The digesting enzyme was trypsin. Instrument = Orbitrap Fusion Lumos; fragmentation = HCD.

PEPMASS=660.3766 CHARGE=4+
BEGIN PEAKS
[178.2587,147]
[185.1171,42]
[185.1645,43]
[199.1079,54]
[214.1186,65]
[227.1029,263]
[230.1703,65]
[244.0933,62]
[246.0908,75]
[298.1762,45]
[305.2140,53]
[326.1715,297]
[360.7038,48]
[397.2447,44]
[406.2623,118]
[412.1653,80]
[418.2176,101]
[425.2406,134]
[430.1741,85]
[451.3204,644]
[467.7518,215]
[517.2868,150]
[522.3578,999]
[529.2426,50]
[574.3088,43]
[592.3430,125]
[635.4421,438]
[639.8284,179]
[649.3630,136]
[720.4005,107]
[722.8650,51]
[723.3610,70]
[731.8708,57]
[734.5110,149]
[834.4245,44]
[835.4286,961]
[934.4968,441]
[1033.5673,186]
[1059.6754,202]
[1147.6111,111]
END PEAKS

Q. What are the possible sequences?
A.
  (+304.21)-TWGADVVNMTTVPEVVLAK(+304.21) | 99%

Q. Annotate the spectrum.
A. 451.3204 (y1 +K(+304.21)), 522.3578 (y2 +A), 635.4421 (y3 +L), 734.5110 (y4 +V), 1059.6754 (y7 +PEV), 406.2623 (b1 +(+304.21)-T), 592.3430 (b2 +W), 649.3630 (b3 +G), 720.4005 (b4 +A), 835.4286 (b5 +D), 934.4968 (b6 +V), 1033.5673 (b7 +V), 1147.6111 (b8 +N), 199.1079 (internal-PE-28), 214.1186 (internal-VN), 227.1029 (internal-PE), 244.0933 (internal-GAD), 246.0908 (internal-NM), 298.1762 (internal-TVP), 326.1715 (internal-VPE), 425.2406 (internal-VPEV), 430.1741 (internal-WGAD), 305.2140 (tag ion)

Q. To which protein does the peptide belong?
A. S-methyl-5'-thioadenosine phosphorylase (Mtap, Q9CQ65), residues 188 to 206.

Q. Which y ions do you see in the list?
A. y1, y2, y3, y4 and y7.

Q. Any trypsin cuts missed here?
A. No.

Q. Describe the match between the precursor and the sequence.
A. We calculate m/z 660.3747, so the error is +2.9 ppm.